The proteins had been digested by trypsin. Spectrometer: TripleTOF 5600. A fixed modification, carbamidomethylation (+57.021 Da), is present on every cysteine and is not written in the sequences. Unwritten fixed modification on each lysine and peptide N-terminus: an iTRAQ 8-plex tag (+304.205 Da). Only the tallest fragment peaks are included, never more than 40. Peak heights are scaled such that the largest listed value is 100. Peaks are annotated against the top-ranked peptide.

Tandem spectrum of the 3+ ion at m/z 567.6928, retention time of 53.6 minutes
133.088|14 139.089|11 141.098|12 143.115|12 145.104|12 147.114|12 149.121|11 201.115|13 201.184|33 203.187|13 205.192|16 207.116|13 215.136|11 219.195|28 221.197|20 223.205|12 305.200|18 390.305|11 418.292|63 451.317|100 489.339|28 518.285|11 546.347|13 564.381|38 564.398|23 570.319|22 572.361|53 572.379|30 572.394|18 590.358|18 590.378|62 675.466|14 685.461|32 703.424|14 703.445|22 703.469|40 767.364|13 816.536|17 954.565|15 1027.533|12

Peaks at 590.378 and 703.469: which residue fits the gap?
Spacing 113.091 -> leucine or isoleucine (L/I), residue mass 113.084.

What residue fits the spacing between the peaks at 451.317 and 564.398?
Peak-to-peak difference 113.081; matches leucine or isoleucine (L/I), residue mass 113.084.

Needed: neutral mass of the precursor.
First m/z − 1.00728, then × 3: 1700.057 Da.

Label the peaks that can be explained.
451.317 [y1], 564.398 [y2], 418.292 [b1], 489.339 [b2], 590.378 [b3], 703.469 [b4], 816.536 [b5], 572.379 [b3-H2O], 685.461 [b4-H2O], 390.305 [a1], 675.466 [a4], 215.136 [TL internal]

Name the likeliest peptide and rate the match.
IATLISSFLK (prob. 99%)

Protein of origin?
Phosphoacetylglucosamine mutase (PGM3, A0ABI7XBB7), residues 301 to 310.

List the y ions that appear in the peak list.
y1 and y2.